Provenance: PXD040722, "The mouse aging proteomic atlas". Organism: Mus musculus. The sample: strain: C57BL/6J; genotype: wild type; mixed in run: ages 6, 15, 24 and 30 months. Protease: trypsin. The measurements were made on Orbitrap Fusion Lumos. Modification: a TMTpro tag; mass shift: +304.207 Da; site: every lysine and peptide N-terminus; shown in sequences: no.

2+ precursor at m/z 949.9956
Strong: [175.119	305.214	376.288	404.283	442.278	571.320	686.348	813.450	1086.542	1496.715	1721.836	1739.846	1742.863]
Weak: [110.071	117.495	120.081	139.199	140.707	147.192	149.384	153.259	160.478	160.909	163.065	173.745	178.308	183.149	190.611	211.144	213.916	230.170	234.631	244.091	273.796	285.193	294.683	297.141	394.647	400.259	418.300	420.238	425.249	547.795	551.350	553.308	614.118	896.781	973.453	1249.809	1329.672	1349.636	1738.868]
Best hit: VFFDITADDEPLGR - very strong, 99%
Mods: only the fixed ones; Molecular formula: C80[13C]7H132N18[15N]2O27; Theoretical neutral mass: 1897.9746 Da; Error: +1.1 ppm; Bond coverage: 8 of 13; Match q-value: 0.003; Protein match: Peptidyl-prolyl cis-trans isomerase A (Ppia, P17742); Observed mass: 1897.977 Da; Peptide ends: one end was not made by the enzyme; Order not shown by the fragments: F3-D4, T6-D8, P11-G13
Identified fragments:
120.081	imm. F
175.119	y1+
183.149	PL-CO internal
211.144	PL internal
305.214	cleaved tag
376.288	a1+
404.283	b1+
425.249	y4-NH3+
442.278	y4+
551.350	b2+
553.308	y5-H2O+
571.320	y5+
686.348	y6+
813.450	b4+
973.453	y9+
1086.542	y10+